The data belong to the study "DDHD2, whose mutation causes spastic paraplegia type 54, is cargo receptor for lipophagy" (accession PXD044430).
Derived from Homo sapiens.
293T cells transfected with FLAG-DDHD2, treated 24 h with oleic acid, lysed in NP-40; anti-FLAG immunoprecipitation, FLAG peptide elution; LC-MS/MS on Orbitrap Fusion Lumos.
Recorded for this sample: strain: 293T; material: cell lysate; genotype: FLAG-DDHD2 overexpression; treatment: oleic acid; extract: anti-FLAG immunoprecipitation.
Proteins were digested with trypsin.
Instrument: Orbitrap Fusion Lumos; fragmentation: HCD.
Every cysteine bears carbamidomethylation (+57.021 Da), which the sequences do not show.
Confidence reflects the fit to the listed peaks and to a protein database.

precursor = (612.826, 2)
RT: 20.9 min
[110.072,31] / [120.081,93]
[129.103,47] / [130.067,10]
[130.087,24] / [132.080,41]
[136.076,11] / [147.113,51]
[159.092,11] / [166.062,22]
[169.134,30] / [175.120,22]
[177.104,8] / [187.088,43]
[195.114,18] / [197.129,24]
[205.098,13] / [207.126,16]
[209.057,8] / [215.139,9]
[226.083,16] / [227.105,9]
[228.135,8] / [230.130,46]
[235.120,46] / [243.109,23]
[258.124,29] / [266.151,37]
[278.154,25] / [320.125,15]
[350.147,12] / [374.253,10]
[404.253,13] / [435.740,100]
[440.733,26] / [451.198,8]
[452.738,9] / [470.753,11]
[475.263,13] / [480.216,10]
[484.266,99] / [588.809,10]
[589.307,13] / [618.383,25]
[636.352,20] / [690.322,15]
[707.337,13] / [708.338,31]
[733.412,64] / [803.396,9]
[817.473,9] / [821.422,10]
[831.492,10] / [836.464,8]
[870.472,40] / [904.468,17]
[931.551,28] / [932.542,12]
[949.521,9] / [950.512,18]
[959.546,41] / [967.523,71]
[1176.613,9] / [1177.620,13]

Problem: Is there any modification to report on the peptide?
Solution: No modifications to list.

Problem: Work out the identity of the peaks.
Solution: 147.113 [y1 +K]; 404.253 [y4 +GSL]; 618.383 [y6 +TI]; 733.412 [y7 +D]; 870.472 [y8 +H]; 435.740 [y8++]; 967.523 [y9 +P]; 484.266 [y9++]; 258.124 [b2 +AW]; 129.103 [y1-H2O]; 130.087 [y1-NH3]; 949.521 [y9-H2O]; 475.263 [y9-H2O++]; 230.130 [a2]; 197.129 [int(TI-H2O)]; 207.126 [int(PH-CO)]; 215.139 [int(TI)]; 235.120 [int(PH)]; 350.147 [int(PHD)]; 451.198 [int(PHDT)]; 110.072 [immonium H]; 159.092 [immonium W]

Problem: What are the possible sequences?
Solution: AWPHDTIGSLK (prob. 0.99)

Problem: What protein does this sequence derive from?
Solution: Transmembrane and ubiquitin-like domain-containing protein 1 (TMUB1, Q9BVT8), residues 119 to 129.

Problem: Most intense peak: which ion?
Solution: It is y8++ at m/z 435.740: the last 8 residues (HDTIGSLK), charge 2+.

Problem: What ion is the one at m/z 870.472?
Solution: The ion observed at m/z 870.472 is y8. It represents the last 8 residues (HDTIGSLK), charge 1+.

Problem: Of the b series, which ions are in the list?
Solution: b2.